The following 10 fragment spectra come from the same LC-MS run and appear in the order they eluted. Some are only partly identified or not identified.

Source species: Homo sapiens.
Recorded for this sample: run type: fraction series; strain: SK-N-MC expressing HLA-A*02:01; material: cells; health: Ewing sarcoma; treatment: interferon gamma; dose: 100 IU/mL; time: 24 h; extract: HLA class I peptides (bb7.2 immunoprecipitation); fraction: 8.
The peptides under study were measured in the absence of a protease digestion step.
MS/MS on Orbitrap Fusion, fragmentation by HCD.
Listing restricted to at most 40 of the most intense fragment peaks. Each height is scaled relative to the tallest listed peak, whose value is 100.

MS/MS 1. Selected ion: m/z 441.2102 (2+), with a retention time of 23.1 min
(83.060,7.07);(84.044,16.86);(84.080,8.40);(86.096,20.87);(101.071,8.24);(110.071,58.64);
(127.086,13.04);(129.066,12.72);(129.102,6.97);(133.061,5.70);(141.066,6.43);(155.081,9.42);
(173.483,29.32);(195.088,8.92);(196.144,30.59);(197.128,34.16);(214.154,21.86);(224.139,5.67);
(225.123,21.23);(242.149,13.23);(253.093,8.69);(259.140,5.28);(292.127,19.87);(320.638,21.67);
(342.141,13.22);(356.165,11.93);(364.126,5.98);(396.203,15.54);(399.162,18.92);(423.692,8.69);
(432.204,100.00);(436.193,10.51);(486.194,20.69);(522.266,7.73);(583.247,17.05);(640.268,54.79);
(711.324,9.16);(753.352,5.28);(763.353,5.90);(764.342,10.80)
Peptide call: QLGPSGHDA
Confidence: confident, 99%
Close rivals: nothing close
Peaks accounted for:
(83.060,7.07) n/a;(84.044,16.86) Q-NH3 immonium;(84.080,8.40) n/a;(86.096,20.87) L/I immonium;(101.071,8.24) a1;(110.071,58.64) H immonium;
(127.086,13.04) int(GP-CO);(129.066,12.72) n/a;(129.102,6.97) n/a;(133.061,5.70) n/a;(141.066,6.43) n/a;(155.081,9.42) int(GP);
(173.483,29.32) n/a;(195.088,8.92) int(GH);(196.144,30.59) n/a;(197.128,34.16) n/a;(214.154,21.86) a2;(224.139,5.67) b2-H2O;
(225.123,21.23) b2-NH3;(242.149,13.23) b2;(253.093,8.69) int(HD);(259.140,5.28) n/a;(292.127,19.87) y6^2;(320.638,21.67) y7^2;
(342.141,13.22) y3;(356.165,11.93) n/a;(364.126,5.98) n/a;(396.203,15.54) n/a;(399.162,18.92) y4;(423.692,8.69) n/a;
(432.204,100.00) precursor-H2O^2;(436.193,10.51) n/a;(486.194,20.69) y5;(522.266,7.73) b6-H2O;(583.247,17.05) y6;(640.268,54.79) y7;
(711.324,9.16) n/a;(753.352,5.28) y8;(763.353,5.90) n/a;(764.342,10.80) n/a

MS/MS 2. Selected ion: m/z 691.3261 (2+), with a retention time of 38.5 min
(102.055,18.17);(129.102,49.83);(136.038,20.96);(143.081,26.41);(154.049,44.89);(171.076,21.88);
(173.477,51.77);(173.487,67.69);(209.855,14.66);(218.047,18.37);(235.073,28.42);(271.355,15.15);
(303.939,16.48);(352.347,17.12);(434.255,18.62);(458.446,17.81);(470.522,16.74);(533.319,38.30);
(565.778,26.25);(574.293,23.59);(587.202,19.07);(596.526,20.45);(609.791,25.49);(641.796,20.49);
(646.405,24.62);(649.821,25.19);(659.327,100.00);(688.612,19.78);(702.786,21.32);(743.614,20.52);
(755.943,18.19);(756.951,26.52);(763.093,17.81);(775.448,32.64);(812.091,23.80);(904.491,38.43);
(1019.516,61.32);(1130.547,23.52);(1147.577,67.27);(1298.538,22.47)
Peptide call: SM[Oxidation]QDEELMKRV
Confidence: confident, 99%
Close rivals: nothing close
Peaks accounted for:
(102.055,18.17) E immonium;(129.102,49.83) n/a;(136.038,20.96) n/a;(143.081,26.41) n/a;(154.049,44.89) n/a;(171.076,21.88) b2-CH4SO;
(173.477,51.77) n/a;(173.487,67.69) n/a;(209.855,14.66) n/a;(218.047,18.37) n/a;(235.073,28.42) b2;(271.355,15.15) n/a;
(303.939,16.48) n/a;(352.347,17.12) n/a;(434.255,18.62) n/a;(458.446,17.81) n/a;(470.522,16.74) n/a;(533.319,38.30) y4;
(565.778,26.25) y9-NH3^2;(574.293,23.59) y9^2;(587.202,19.07) n/a;(596.526,20.45) n/a;(609.791,25.49) n/a;(641.796,20.49) n/a;
(646.405,24.62) y5;(649.821,25.19) n/a;(659.327,100.00) precursor-CH4SO^2;(688.612,19.78) n/a;(702.786,21.32) n/a;(743.614,20.52) n/a;
(755.943,18.19) n/a;(756.951,26.52) n/a;(763.093,17.81) n/a;(775.448,32.64) y6;(812.091,23.80) n/a;(904.491,38.43) y7;
(1019.516,61.32) y8;(1130.547,23.52) y9-NH3;(1147.577,67.27) y9;(1298.538,22.47) n/a

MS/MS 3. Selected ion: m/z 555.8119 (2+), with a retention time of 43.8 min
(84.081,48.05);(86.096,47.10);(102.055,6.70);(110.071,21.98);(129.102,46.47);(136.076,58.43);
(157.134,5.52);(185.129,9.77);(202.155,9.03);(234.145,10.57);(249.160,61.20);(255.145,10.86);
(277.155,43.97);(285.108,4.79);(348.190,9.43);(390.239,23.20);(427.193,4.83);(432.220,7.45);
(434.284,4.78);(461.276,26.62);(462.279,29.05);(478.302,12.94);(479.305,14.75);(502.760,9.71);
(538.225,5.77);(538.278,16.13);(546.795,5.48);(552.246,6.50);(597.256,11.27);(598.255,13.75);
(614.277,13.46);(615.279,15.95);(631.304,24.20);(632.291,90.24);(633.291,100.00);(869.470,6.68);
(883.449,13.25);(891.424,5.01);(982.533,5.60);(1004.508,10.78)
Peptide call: KVTLLEGDHV
Confidence: probable, 90%
Close rivals: nothing close
Peaks accounted for:
(84.081,48.05) K-NH3 immonium;(86.096,47.10) L/I immonium;(102.055,6.70) E immonium;(110.071,21.98) H immonium;(129.102,46.47) n/a;(136.076,58.43) n/a;
(157.134,5.52) n/a;(185.129,9.77) n/a;(202.155,9.03) n/a;(234.145,10.57) n/a;(249.160,61.20) n/a;(255.145,10.86) y2;
(277.155,43.97) n/a;(285.108,4.79) n/a;(348.190,9.43) n/a;(390.239,23.20) n/a;(427.193,4.83) y4;(432.220,7.45) n/a;
(434.284,4.78) n/a;(461.276,26.62) n/a;(462.279,29.05) n/a;(478.302,12.94) n/a;(479.305,14.75) n/a;(502.760,9.71) n/a;
(538.225,5.77) y5-H2O;(538.278,16.13) n/a;(546.795,5.48) n/a;(552.246,6.50) n/a;(597.256,11.27) n/a;(598.255,13.75) n/a;
(614.277,13.46) n/a;(615.279,15.95) n/a;(631.304,24.20) n/a;(632.291,90.24) n/a;(633.291,100.00) n/a;(869.470,6.68) n/a;
(883.449,13.25) y8;(891.424,5.01) n/a;(982.533,5.60) y9;(1004.508,10.78) n/a

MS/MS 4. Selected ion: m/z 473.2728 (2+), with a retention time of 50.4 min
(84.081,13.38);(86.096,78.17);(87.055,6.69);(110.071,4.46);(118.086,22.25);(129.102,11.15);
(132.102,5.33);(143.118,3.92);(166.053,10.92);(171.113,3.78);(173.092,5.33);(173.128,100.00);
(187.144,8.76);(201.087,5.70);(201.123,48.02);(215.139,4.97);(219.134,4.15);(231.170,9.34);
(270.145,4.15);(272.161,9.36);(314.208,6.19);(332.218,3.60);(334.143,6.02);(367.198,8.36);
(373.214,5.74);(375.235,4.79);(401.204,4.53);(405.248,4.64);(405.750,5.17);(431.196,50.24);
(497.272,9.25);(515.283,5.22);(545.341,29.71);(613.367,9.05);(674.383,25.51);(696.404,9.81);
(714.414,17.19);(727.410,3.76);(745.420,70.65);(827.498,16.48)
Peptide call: SLAEGLRTV
Confidence: probable, 90%
Close rivals: nothing close
Peaks accounted for:
(84.081,13.38) n/a;(86.096,78.17) L/I immonium;(87.055,6.69) n/a;(110.071,4.46) n/a;(118.086,22.25) y1;(129.102,11.15) n/a;
(132.102,5.33) n/a;(143.118,3.92) int(GL-CO);(166.053,10.92) n/a;(171.113,3.78) int(GL);(173.092,5.33) int(AE-CO);(173.128,100.00) a2;
(187.144,8.76) n/a;(201.087,5.70) int(AE);(201.123,48.02) b2;(215.139,4.97) n/a;(219.134,4.15) y2;(231.170,9.34) n/a;
(270.145,4.15) n/a;(272.161,9.36) b3;(314.208,6.19) n/a;(332.218,3.60) n/a;(334.143,6.02) n/a;(367.198,8.36) n/a;
(373.214,5.74) y7^2;(375.235,4.79) y3;(401.204,4.53) b4;(405.248,4.64) n/a;(405.750,5.17) n/a;(431.196,50.24) n/a;
(497.272,9.25) n/a;(515.283,5.22) n/a;(545.341,29.71) y5;(613.367,9.05) n/a;(674.383,25.51) y6;(696.404,9.81) n/a;
(714.414,17.19) n/a;(727.410,3.76) b7;(745.420,70.65) y7;(827.498,16.48) n/a
Looks chimeric with: SLISNPPAM[Oxidation], charge 2, m/z 473.24; its peaks: y1 166.053, b3 314.208, y3 334.143, y4 431.196, b5 515.283

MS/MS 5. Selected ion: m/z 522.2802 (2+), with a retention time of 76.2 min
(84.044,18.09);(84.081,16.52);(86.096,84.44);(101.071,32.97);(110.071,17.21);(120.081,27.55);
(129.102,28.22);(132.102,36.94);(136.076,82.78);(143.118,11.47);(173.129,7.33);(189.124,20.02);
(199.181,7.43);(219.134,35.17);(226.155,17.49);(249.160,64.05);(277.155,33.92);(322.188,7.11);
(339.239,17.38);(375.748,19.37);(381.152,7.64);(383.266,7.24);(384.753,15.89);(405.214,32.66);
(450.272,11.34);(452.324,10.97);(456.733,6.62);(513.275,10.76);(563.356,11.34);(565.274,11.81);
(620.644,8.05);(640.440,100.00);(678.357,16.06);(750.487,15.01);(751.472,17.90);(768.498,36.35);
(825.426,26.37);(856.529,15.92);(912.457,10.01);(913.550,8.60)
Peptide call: ALHQDLFSL
Confidence: probable, 90%
Close rivals: nothing close
Peaks accounted for:
(84.044,18.09) Q-NH3 immonium;(84.081,16.52) n/a;(86.096,84.44) L/I immonium;(101.071,32.97) Q immonium;(110.071,17.21) H immonium;(120.081,27.55) F immonium;
(129.102,28.22) n/a;(132.102,36.94) y1;(136.076,82.78) n/a;(143.118,11.47) n/a;(173.129,7.33) n/a;(189.124,20.02) n/a;
(199.181,7.43) n/a;(219.134,35.17) y2;(226.155,17.49) n/a;(249.160,64.05) n/a;(277.155,33.92) n/a;(322.188,7.11) b3;
(339.239,17.38) n/a;(375.748,19.37) n/a;(381.152,7.64) int(HQD);(383.266,7.24) n/a;(384.753,15.89) n/a;(405.214,32.66) n/a;
(450.272,11.34) n/a;(452.324,10.97) n/a;(456.733,6.62) b8^2;(513.275,10.76) precursor-H2O^2;(563.356,11.34) n/a;(565.274,11.81) b5;
(620.644,8.05) n/a;(640.440,100.00) n/a;(678.357,16.06) b6;(750.487,15.01) n/a;(751.472,17.90) n/a;(768.498,36.35) n/a;
(825.426,26.37) b7;(856.529,15.92) n/a;(912.457,10.01) b8;(913.550,8.60) n/a

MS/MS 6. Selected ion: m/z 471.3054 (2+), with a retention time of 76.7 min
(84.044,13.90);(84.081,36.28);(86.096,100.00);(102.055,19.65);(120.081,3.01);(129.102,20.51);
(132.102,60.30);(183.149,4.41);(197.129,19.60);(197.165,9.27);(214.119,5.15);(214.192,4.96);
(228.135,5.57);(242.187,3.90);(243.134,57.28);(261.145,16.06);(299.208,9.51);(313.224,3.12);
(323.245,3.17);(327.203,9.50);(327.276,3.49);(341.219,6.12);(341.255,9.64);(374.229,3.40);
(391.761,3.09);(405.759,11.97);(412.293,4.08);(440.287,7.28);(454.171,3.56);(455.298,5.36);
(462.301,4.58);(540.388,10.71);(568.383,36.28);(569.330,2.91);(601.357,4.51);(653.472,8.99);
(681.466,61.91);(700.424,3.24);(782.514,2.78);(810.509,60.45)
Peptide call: KIVGGLIEL
Confidence: probable, 95%
Close rivals: nothing close
Peaks accounted for:
(84.044,13.90) E-H2O immonium;(84.081,36.28) K-NH3 immonium;(86.096,100.00) L/I immonium;(102.055,19.65) E immonium;(120.081,3.01) n/a;(129.102,20.51) n/a;
(132.102,60.30) y1;(183.149,4.41) n/a;(197.129,19.60) n/a;(197.165,9.27) n/a;(214.119,5.15) int(VGG);(214.192,4.96) a2;
(228.135,5.57) int(GGL);(242.187,3.90) b2;(243.134,57.28) y2-H2O;(261.145,16.06) y2;(299.208,9.51) n/a;(313.224,3.12) n/a;
(323.245,3.17) b3-H2O;(327.203,9.50) int(IVGG);(327.276,3.49) n/a;(341.219,6.12) int(GGLI);(341.255,9.64) b3;(374.229,3.40) y3;
(391.761,3.09) n/a;(405.759,11.97) b8^2;(412.293,4.08) n/a;(440.287,7.28) n/a;(454.171,3.56) n/a;(455.298,5.36) b5;
(462.301,4.58) precursor-H2O^2;(540.388,10.71) a6;(568.383,36.28) b6;(569.330,2.91) n/a;(601.357,4.51) y6;(653.472,8.99) a7;
(681.466,61.91) b7;(700.424,3.24) y7;(782.514,2.78) a8;(810.509,60.45) b8

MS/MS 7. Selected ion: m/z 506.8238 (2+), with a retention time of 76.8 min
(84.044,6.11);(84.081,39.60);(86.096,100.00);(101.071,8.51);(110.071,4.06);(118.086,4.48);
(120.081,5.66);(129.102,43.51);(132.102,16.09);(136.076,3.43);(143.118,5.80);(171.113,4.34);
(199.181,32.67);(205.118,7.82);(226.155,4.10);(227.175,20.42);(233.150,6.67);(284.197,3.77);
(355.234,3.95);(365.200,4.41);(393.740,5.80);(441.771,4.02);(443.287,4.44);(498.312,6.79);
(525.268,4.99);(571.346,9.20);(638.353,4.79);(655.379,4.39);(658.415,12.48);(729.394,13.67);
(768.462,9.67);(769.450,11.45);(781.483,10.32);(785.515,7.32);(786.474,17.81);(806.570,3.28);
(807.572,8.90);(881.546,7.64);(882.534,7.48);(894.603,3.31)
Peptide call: LIQGKDLLI
Confidence: probable, 85%
Close rivals: something else - unlikely, 15%
Peaks accounted for:
(84.044,6.11) Q-NH3 immonium;(84.081,39.60) K-NH3 immonium;(86.096,100.00) L/I immonium;(101.071,8.51) Q immonium;(110.071,4.06) n/a;(118.086,4.48) n/a;
(120.081,5.66) n/a;(129.102,43.51) n/a;(132.102,16.09) y1;(136.076,3.43) n/a;(143.118,5.80) n/a;(171.113,4.34) n/a;
(199.181,32.67) a2;(205.118,7.82) n/a;(226.155,4.10) n/a;(227.175,20.42) b2;(233.150,6.67) n/a;(284.197,3.77) n/a;
(355.234,3.95) b3;(365.200,4.41) n/a;(393.740,5.80) y7^2;(441.771,4.02) y8-NH3^2;(443.287,4.44) n/a;(498.312,6.79) precursor-NH3^2;
(525.268,4.99) n/a;(571.346,9.20) n/a;(638.353,4.79) b6-NH3;(655.379,4.39) b6;(658.415,12.48) y6;(729.394,13.67) n/a;
(768.462,9.67) b7;(769.450,11.45) y7-NH3;(781.483,10.32) n/a;(785.515,7.32) n/a;(786.474,17.81) y7;(806.570,3.28) n/a;
(807.572,8.90) n/a;(881.546,7.64) b8;(882.534,7.48) y8-NH3;(894.603,3.31) n/a

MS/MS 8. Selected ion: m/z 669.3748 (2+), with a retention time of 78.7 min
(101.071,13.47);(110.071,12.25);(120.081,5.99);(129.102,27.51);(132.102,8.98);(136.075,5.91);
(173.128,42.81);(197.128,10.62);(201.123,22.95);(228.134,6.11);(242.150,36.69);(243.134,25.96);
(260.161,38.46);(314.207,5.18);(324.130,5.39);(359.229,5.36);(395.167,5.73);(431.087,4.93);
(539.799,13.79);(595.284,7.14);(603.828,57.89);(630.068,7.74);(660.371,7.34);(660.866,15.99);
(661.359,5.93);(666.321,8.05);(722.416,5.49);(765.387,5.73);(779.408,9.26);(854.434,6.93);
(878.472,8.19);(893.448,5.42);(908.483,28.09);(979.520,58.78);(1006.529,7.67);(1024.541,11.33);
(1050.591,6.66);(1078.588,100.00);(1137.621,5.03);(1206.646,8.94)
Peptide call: not identified

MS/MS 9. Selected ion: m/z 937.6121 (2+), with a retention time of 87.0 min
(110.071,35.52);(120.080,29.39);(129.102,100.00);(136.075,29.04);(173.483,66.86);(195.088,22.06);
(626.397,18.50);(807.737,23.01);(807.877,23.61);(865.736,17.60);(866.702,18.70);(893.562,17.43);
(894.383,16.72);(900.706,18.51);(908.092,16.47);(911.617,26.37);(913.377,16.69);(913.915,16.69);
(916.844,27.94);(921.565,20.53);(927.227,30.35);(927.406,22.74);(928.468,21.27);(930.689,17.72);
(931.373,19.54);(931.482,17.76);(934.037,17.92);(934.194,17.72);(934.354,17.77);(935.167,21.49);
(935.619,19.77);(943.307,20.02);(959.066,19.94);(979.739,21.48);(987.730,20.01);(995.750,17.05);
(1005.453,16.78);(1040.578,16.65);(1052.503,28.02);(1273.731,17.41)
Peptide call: unidentified

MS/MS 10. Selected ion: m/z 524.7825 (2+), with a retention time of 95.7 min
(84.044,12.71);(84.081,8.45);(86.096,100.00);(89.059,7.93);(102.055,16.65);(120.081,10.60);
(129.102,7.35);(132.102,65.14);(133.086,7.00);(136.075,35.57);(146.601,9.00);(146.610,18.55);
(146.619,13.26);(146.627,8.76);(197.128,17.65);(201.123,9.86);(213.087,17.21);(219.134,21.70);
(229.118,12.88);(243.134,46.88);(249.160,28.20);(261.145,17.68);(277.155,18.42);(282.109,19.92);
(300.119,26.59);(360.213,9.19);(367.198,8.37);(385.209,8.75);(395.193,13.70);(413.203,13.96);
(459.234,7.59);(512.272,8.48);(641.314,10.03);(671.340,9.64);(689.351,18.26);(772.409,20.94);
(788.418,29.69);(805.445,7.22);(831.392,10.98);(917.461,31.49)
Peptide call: LYPSEVVEI
Confidence: possible, 40%
Close rivals: YLPDSIVEL - unlikely, 35%; something else - unlikely, 25%
Peaks accounted for (top candidate):
(84.044,12.71) E-H2O immonium;(84.081,8.45) n/a;(86.096,100.00) L/I immonium;(89.059,7.93) n/a;(102.055,16.65) E immonium;(120.081,10.60) n/a;
(129.102,7.35) n/a;(132.102,65.14) y1;(133.086,7.00) n/a;(136.075,35.57) Y immonium;(146.601,9.00) n/a;(146.610,18.55) n/a;
(146.619,13.26) n/a;(146.627,8.76) n/a;(197.128,17.65) n/a;(201.123,9.86) int(EV-CO);(213.087,17.21) n/a;(219.134,21.70) n/a;
(229.118,12.88) int(EV);(243.134,46.88) y2-H2O;(249.160,28.20) a2;(261.145,17.68) y2;(277.155,18.42) b2;(282.109,19.92) n/a;
(300.119,26.59) n/a;(360.213,9.19) y3;(367.198,8.37) n/a;(385.209,8.75) n/a;(395.193,13.70) n/a;(413.203,13.96) int(PSEV);
(459.234,7.59) n/a;(512.272,8.48) int(PSEVV);(641.314,10.03) int(PSEVVE);(671.340,9.64) b6-H2O;(689.351,18.26) b6;(772.409,20.94) y7;
(788.418,29.69) b7;(805.445,7.22) n/a;(831.392,10.98) n/a;(917.461,31.49) b8